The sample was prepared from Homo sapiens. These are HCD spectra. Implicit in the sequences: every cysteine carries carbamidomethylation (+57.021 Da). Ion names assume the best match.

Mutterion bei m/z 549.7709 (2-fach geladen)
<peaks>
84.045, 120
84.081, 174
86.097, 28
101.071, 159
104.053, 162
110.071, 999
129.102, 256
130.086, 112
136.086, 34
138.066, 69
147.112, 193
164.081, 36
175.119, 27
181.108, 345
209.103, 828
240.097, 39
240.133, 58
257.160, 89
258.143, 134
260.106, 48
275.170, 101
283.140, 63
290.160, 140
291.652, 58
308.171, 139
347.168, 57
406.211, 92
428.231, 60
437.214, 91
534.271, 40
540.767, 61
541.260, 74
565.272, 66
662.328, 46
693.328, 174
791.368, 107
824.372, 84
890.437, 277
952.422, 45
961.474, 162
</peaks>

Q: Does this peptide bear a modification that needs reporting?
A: No, none.

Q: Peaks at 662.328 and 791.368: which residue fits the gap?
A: A difference of 129.040 is observed; it matches glutamate (E), residue mass 129.043.

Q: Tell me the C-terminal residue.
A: That is lysine (K).

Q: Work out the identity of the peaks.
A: 147.112 -> y1; 275.170 -> y2; 406.211 -> y3; 534.271 -> y4; 662.328 -> y5; 791.368 -> y6; 890.437 -> y7; 961.474 -> y8; 209.103 -> b2; 308.171 -> b3; 437.214 -> b4; 565.272 -> b5; 283.140 -> b5++; 693.328 -> b6; 347.168 -> b6++; 824.372 -> b7; 952.422 -> b8; 129.102 -> y1-H2O; 130.086 -> y1-NH3; 257.160 -> y2-H2O; 258.143 -> y2-NH3; 290.160 -> b3-H2O; 181.108 -> a2; 540.767 -> parent-H2O++; 541.260 -> parent-NH3++; 260.106 -> internal-QM; 84.045 -> imm(E-H2O); 84.081 -> imm(K-NH3); 101.071 -> imm(Q); 104.053 -> imm(M); 110.071 -> imm(H)

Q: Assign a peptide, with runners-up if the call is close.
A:
1. HAVEQQMQK - very strong, 99%

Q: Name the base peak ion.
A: m/z 110.071 is assigned as imm(H), that is, the immonium ion of histidine.

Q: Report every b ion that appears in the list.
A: b2, b3, b4, b5, b6, b7 and b8.

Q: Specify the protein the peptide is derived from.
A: Calcium homeostasis endoplasmic reticulum protein (CHERP, Q8IWX8), residues 137 to 145.

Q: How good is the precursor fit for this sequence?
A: Against the calculated m/z of 549.7717, the error is -1.4 ppm.